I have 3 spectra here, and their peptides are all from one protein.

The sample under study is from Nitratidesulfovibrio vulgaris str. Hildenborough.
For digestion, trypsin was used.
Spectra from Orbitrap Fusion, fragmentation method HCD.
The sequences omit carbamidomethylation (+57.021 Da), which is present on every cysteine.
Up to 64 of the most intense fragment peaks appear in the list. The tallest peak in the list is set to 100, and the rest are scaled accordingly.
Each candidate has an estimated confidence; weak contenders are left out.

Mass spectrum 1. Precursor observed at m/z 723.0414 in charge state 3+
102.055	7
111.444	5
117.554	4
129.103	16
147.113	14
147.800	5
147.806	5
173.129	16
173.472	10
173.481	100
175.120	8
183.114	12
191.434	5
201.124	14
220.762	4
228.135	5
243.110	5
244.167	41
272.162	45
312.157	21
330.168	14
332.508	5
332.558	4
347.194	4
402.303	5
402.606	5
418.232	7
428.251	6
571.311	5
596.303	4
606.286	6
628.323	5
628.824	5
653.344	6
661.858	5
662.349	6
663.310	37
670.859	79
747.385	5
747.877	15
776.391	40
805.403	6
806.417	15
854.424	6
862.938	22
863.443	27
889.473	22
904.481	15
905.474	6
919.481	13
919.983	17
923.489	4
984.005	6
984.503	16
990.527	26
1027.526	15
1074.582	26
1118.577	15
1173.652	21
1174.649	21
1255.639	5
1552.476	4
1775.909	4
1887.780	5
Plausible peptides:
- LSEINVQQHQTILGSQSER, probability 0.99
Explained peaks:
y7 776.391
y6 663.310
y15(2+) 13C 863.443
y9 990.527
y15(2+) 862.938
y8 889.473
b3-H2O 312.157
y16(2+) 13C 919.983
a2 173.129
y13-NH3(2+) 747.877
y18(2+) 1027.526
y10 1118.577
b3 330.168
b2 201.124
y16(2+) 919.481
b2-H2O 183.114
y1 175.120
Imm-E 102.055
y17(2+) 984.005
y15-NH3(2+) 854.424
y5 606.286
y11(2+) 13C 628.824
y11(2+) 628.323
y13-H2O(2+) 747.385
y11 1255.639
b17-H2O(2+) 923.489

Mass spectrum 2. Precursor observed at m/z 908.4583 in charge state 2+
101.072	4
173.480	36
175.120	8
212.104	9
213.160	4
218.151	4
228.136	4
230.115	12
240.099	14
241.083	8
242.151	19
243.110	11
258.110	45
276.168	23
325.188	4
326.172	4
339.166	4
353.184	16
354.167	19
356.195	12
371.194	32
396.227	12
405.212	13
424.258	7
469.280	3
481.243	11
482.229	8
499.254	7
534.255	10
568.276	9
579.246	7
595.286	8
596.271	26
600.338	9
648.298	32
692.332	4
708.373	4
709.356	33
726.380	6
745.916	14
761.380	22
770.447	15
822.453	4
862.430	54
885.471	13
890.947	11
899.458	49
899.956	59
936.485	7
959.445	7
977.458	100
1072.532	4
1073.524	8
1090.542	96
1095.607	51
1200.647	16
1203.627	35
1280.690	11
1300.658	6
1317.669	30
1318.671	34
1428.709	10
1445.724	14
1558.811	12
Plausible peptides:
- QELQNLLDTLNEETR, probability 0.99
Explained peaks:
y8 977.458
y9 1090.542
p-NH3(2+) 899.956
y7 862.430
p-H2O(2+) 899.458
b2 258.110
y10 1203.627
y11 13C 1318.671
b6-NH3 709.356
b3 371.194
y5 648.298
y11 1317.669
b5-NH3 596.271
y2 276.168
y6 761.380
b3-NH3 354.167
int(LQ) 242.151
b3-H2O 353.184
b2-H2O 240.099
y12 1445.724
y3 405.212
int(LQN) 356.195
a2 230.115
y13 1558.811
int(QN) 243.110
b4-H2O 481.243
y12-NH3 1428.709
y4 534.255
b4-NH3 482.229
y1 175.120
b2-NH3 241.083
y9-NH3 1073.524
b5-H2O 595.286
b8-H2O 936.485
b4 499.254
y8-H2O 959.445
b6 726.380
a1 101.072
int(NL) 228.136
y9-H2O 1072.532
b6-H2O 708.373
int(LQNL) 469.280
Probable co-eluting peptide: VLNPLGQPIDGLGPLDAK (2+), giving b2 213.160, y2 218.151, b4 424.258, y6 600.338, y8 770.447, y9 885.471, y11 1095.607, y13 1280.690

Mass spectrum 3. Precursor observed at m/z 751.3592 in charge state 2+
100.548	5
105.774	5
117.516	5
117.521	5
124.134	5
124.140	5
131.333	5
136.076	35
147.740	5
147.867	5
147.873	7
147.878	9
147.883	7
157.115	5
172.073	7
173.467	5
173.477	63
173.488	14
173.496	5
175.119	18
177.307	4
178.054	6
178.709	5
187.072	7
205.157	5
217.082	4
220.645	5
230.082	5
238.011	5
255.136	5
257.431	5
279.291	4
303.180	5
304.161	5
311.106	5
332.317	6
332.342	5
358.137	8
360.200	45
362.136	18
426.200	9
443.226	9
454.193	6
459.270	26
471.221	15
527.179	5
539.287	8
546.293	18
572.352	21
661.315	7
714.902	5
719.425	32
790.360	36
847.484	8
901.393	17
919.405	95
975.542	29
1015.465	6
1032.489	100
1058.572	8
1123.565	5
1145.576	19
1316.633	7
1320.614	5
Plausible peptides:
- DTYM[+15.9949]QQFLVGQR, probability 0.99
Explained peaks:
y3 360.200
Imm-Y 136.076
y6 719.425
y8 975.542
y4 459.270
y5 572.352
y1 175.119
b3-H2O 362.136
y7 847.484
y9-CH4SO 1058.572
y2 303.180
b4 527.179
b2 217.082
Probable co-eluting peptide: ADGNLLEEDELER (2+), giving b2 187.072, y2 304.161, b4 358.137, b5 471.221, y4 546.293, y5 661.315, y6 790.360, y7 919.405, y8 1032.489, y9 1145.576, y11 1316.633

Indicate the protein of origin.
Type I secretion outer membrane protein, TolC family (DVU_1013, Q72DB6).

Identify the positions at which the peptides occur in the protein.
LSEINVQQHQTILGSQSER (167-185), QELQNLLDTLNEETR (342-356), DTYMQQFLVGQR (384-395).

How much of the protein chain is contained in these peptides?
They cover 46 of 456 residues (10%).